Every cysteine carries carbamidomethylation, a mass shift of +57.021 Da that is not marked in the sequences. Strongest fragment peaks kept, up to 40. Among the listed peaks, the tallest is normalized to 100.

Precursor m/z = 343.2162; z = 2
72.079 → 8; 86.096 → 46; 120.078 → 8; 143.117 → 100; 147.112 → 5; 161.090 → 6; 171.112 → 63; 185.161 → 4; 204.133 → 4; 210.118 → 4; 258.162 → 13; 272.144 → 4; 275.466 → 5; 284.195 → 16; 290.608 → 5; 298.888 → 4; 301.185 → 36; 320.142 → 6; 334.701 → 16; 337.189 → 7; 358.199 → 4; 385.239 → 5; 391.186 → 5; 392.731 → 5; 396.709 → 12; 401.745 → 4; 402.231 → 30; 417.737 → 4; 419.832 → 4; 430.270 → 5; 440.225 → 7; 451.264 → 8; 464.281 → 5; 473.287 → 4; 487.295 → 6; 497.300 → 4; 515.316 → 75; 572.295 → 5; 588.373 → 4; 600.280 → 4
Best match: GLITPGK
Reliability: highly likely, 95%
Mods: none
Chemical formula: C31H56N8O9
Calculated mass: 684.4170 Da
Explained intensity: 75%
Backbone bonds with an ion: 5 of 6
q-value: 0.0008
Precursor neutral mass: 684.418 Da
Order not shown by the fragments: G1-L2
Fragment assignments:
143.117,a2
515.316,y5
171.112,b2
86.096,Imm-L/I
301.185,y3
402.231,y4
284.195,b3
334.701,precursor-NH3++
258.162,y5++
464.281,b5-H2O
385.239,b4
147.112,y1
204.133,y2
497.300,y5-H2O

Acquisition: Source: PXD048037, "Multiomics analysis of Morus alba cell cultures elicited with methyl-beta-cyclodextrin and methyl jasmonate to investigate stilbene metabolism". The biological material was derived from Morus alba. Sample conditions: material: suspension culture cells; extract: total protein, phenol extraction, tryptic digest. The enzyme used for digestion was trypsin. Instrument and fragmentation method: 6550 iFunnel Q-TOF LC/MS, CID.